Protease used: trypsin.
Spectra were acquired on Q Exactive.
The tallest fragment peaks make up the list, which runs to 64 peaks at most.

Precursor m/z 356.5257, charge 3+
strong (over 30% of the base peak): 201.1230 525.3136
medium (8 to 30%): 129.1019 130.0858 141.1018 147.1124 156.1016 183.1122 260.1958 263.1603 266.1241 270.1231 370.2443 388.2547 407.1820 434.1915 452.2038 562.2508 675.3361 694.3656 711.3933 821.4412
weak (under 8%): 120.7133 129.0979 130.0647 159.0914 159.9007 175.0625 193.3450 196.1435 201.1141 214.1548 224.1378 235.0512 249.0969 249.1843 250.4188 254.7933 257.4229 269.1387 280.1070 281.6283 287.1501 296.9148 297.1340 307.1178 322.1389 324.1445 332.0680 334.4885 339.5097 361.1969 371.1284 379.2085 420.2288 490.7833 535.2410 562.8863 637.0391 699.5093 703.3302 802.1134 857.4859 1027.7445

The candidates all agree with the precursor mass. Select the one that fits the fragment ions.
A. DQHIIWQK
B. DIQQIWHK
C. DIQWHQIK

Which one? C, DIQWHQIK. A count of matched b and y ions gives 1 for A, 3 for B and 7 for C.

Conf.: almost certain, 99%
Peaks accounted for:
129.10	y1-H2O
130.09	y1-NH3
147.11	y1
159.09	immonium W
201.12	a2
260.20	y2
263.16	y4++
370.24	y3-H2O
379.21	internal HQI
388.25	y3
420.23	y6++
452.20	internal QWH
525.31	y4
694.37	y5-NH3
711.39	y5